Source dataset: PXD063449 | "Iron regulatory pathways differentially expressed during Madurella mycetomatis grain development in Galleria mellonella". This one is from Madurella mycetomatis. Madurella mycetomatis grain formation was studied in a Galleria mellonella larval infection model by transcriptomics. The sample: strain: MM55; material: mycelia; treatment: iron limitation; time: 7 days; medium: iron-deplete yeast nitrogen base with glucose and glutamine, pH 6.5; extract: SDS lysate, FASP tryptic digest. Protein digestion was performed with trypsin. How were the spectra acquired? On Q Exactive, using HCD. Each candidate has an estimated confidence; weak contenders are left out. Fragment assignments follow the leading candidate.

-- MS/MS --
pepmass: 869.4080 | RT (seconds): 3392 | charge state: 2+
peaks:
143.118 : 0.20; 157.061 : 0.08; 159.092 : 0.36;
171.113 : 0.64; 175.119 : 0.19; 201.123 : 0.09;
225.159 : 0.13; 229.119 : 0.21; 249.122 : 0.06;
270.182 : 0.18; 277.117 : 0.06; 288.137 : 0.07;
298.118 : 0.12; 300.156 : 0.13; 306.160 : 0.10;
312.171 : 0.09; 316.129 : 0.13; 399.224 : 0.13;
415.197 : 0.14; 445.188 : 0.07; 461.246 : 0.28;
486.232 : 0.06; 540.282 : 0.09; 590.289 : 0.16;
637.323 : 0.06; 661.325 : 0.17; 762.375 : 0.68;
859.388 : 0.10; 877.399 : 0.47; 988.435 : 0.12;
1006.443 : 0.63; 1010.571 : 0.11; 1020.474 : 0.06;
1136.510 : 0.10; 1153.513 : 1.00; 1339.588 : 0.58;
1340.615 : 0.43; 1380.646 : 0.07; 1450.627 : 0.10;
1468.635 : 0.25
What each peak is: a2 = 143.118 | imm. W = 159.092 | b2 = 171.113 | y1 = 175.119 | VE-CO internal = 201.123 | VE internal = 229.119 | FE-CO internal = 249.122 | b3 = 270.182 | FE internal = 277.117 | EW-CO internal = 288.137 | EW-H2O internal = 298.118 | AVE internal = 300.156 | EW internal = 316.129 | b4 = 399.224 | VEW internal = 415.197 | y4 = 461.246 | AVEW internal = 486.232 | y5 = 590.289 | y6 = 661.325 | y7 = 762.375 | y8-H2O = 859.388 | y8 = 877.399 | y9-H2O = 988.435 | y9 = 1006.443 | y10 = 1153.513 | y11 = 1339.588 | y12-H2O = 1450.627 | y12 = 1468.635
ID: VAVEWFEDTAESQAR
Estimated probability: 99%
Alternatives: none found
Monoisotopic mass: 1736.8006 Da
Precursor error: +0.5 ppm
Matched intensity: 84%
Bond coverage: 11 of 14
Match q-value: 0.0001
From protein: Mitotic checkpoint protein BUB3.2 (MMYC01_200147, A0A150ASI4)
Position in protein: 226-240
Observed mass: 1736.801 Da